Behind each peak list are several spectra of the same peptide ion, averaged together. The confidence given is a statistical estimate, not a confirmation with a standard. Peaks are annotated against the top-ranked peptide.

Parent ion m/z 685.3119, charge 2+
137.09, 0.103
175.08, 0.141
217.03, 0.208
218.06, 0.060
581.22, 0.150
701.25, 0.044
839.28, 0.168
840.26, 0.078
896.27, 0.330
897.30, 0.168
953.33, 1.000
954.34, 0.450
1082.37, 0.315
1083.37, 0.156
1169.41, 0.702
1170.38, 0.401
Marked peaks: y9 = 953.33, y11 = 1169.41, y9 isotope = 954.34, y11 isotope = 1170.38, y8 = 896.27, y10 = 1082.37, y8 isotope = 897.30, y7 = 839.28, y10 isotope = 1083.37, y1 = 175.08, y7 isotope = 840.26
Candidates:
1. SLSEGGC[+57.0215]VGNFSR (0.99)
Modified residues: carbamidomethylation on C7
Molecular formula: C55H88N18O21S
Theoretical neutral mass: 1368.6092 Da
Intensity explained: 87%
Residues whose order the peaks leave open: S1-L2, C7-S12

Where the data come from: The sample is from Zea mays. Fragmentation was carried out by HCD. Low-resolution MS/MS; allow 0.5 m/z on fragment masses.